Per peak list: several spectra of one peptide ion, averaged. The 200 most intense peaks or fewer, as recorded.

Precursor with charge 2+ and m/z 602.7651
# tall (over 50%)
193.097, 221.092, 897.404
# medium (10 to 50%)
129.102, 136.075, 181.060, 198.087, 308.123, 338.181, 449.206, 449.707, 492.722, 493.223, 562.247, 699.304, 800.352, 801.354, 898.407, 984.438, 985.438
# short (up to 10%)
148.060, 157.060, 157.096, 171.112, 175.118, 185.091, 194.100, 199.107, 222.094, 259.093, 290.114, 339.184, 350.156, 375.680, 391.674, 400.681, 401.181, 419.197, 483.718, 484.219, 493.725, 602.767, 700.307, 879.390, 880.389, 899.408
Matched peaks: y1 +E 148.060 | y4 +REE 562.247 | y5 +H 699.304 | y5++ 350.156 | y6 +T 800.352 | y6++ 400.681 | y7 +P 897.404 | y7++ 449.206 | y8 +S 984.438 | y8++ 492.722 | b2 +GY 221.092 | b3 +S 308.123 | y2-H2O 259.093 | y7-H2O 879.390 | y8-H2O++ 483.718 | b3-H2O 290.114 | a2 193.097 | precursor++ 602.767 | int. SP-CO 157.096 | int. PT-CO 171.112 | int. SP 185.091 | int. PT 199.107 | Y immonium 136.075 | a2 isotope 194.100 | b2 isotope 222.094 | y6++ isotope 401.181 | y7++ isotope 449.707 | y8-H2O++ isotope 484.219 | y8++ isotope 493.223 | y8++ 2nd isotope 493.725 | y5 isotope 700.307 | y6 isotope 801.354 | y7-H2O isotope 880.389 | y7 isotope 898.407 | y7 2nd isotope 899.408 | y8 isotope 985.438
Peptide matches:
#1 GYSPTHREEE	99%
Modified residues: none; Molecular formula: C50H73N15O20; Backbone bonds with an ion: 6 of 9; Organism: Homo sapiens; Order not fixed by the main ion series: G1-Y2, R7-E9

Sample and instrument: Sample organism: Homo sapiens. Fragmentation type: HCD.